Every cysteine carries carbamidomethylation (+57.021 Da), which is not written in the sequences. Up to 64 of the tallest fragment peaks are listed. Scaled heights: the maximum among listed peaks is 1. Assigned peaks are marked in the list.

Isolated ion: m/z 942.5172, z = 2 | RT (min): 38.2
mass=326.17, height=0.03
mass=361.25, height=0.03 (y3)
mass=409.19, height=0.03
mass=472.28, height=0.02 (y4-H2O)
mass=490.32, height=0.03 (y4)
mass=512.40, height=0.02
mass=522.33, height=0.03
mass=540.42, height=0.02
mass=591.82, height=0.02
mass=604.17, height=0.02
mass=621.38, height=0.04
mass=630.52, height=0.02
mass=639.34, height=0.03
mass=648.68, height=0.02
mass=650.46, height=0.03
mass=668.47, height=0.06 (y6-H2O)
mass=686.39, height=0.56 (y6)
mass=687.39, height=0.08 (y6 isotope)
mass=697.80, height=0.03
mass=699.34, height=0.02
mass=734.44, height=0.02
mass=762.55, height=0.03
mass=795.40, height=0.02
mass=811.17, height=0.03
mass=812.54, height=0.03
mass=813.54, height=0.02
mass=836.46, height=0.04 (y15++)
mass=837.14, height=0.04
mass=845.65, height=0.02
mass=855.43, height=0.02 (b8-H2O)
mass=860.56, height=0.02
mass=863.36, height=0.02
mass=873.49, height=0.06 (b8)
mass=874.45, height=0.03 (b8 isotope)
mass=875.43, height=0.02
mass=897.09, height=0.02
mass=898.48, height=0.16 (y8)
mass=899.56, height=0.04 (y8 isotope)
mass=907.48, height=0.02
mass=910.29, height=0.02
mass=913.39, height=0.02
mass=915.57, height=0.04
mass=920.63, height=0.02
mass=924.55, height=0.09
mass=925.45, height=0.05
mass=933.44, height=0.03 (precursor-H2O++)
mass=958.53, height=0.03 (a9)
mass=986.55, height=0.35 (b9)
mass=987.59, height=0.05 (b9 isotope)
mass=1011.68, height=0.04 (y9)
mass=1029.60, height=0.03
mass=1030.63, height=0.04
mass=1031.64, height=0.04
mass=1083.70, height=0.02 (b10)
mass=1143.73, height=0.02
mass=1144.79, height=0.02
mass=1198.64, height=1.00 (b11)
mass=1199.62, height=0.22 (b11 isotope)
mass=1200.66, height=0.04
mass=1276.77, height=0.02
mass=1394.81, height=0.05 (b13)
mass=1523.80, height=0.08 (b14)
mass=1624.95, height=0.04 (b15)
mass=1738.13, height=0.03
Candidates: {"VIGCSRSLLPDPVETLK": "99%"}
Formula: C82H142N22O26S | Theoretical neutral mass: 1883.0186 Da | Precursor error: +0.6 ppm | Intensity explained: 73% | Bonds covered: 8 of 16 | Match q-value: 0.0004 | Source protein: Thiazole synthase (thiG, O31618) | Protein's organism: Bacillus subtilis | Neutral mass: 1883.020 Da | Termini: one end was not made by the enzyme

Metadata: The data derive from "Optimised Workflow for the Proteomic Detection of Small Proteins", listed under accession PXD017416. The sample material stems from Bacillus subtilis subsp. subtilis str. 168. Sample conditions: strain: 168 trp+; material: cells (intracellular proteins); extract: Lys-C digest; method: LTQ Orbitrap Elite, CID. The data were collected using CID fragmentation. Low-resolution MS/MS; allow 0.5 m/z on fragment masses.